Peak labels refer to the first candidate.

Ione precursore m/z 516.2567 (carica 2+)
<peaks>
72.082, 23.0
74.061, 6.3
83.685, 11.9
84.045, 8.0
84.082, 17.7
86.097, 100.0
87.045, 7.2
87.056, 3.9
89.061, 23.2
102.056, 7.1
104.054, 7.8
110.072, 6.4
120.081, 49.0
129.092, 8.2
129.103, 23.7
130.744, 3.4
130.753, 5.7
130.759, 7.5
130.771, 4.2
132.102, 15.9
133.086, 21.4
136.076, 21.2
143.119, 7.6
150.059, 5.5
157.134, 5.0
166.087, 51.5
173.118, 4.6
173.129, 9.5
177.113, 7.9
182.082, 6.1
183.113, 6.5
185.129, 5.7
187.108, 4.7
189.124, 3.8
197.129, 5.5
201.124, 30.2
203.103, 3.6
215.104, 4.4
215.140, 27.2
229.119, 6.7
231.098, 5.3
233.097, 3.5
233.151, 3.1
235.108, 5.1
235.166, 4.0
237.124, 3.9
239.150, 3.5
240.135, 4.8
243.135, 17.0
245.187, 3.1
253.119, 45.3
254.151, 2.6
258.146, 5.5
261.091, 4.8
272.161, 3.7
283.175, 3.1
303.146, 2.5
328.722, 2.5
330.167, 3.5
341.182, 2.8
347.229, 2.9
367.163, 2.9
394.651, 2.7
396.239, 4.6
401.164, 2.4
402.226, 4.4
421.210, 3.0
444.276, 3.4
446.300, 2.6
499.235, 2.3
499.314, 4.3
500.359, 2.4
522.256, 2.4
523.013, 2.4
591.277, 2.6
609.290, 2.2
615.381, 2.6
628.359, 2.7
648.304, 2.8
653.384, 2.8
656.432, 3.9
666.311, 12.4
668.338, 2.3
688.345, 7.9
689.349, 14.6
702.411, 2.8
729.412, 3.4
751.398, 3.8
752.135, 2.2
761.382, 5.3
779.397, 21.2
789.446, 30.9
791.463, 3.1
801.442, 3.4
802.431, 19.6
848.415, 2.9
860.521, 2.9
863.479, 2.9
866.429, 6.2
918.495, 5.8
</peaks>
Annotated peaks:
74.06: immonium T
84.05: immonium E-H2O
84.08: immonium K-NH3
86.10: immonium L/I
102.06: immonium E
120.08: immonium F
136.08: immonium Y
166.09: y1
215.10: b4-NH3^2+
235.11: y2-H2O
240.14: b2-H2O
253.12: y2
258.15: b2
341.18: b3-H2O
421.21: int. SYGL
591.28: b5-H2O
609.29: b5
648.30: b6-H2O
666.31: b6
751.40: a7
761.38: b7-H2O
779.40: b7
848.42: b8-H2O
866.43: b8
Putative peptide: KETSYGLSF
Posterior probability: 0.99
Modifications: none | Molecular formula: C47H70N10O16 | Calculated monoisotopic mass: 1030.4971 Da | Precursor mass error: +1.7 ppm | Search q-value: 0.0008 | Species: Homo sapiens | Neutral mass: 1030.499 Da | Order not shown by the fragments: K1-E2, T3-Y5
Likely interfering peptide: IESSDVIRL (2+), giving y1 132.10, b2 243.14, b3 330.17, y4 500.36, y5 615.38, y7 789.45, y8 918.50

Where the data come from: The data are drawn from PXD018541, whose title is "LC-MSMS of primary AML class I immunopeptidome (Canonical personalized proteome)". Sampled organism(s): Homo sapiens. Peptides analyzed as is, no protease digest. Instrument = Q Exactive HF.